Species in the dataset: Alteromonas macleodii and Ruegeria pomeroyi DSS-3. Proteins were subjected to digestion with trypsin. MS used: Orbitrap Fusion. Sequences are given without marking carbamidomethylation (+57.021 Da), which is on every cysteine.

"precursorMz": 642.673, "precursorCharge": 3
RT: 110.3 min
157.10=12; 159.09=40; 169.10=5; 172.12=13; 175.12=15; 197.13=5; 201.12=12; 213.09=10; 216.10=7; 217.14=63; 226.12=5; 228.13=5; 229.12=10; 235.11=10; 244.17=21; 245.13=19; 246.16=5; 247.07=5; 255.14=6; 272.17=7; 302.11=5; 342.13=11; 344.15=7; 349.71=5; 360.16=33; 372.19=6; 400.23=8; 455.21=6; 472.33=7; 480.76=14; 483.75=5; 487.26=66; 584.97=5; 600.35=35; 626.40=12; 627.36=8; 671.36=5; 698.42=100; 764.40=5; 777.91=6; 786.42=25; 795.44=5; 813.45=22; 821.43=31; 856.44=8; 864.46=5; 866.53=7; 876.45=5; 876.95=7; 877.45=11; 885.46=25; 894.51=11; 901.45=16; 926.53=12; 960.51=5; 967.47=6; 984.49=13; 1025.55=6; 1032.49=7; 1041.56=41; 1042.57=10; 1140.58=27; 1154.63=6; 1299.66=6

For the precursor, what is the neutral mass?
The value is 1924.997 Da, the product of (m/z − 1.00728) and 3.

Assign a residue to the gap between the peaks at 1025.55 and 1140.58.
The distance between the peaks is 115.03, which fits the residue mass of aspartate (D), 115.03.

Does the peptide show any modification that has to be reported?
Modifications to report: none.

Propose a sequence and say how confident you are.
GVQSVRPAVMDWLSQRP, 0.99

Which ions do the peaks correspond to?
  487.26 y4
  159.09 imm W
  600.35 y5
  821.43 y14^2
  1140.58 b11
  786.42 y6
  885.46 y15^2
  901.45 y7
  157.10 b2
  877.45 y15-NH3^2 M+1
  894.51 b9
  400.23 y3
  876.95 y15-NH3^2
  1032.49 y8
  866.53 a9
  272.17 y2
  1025.55 b10
  777.91 y13^2
  255.14 y2-NH3
  1299.66 y11
  876.45 y15-H2O^2
  795.44 b8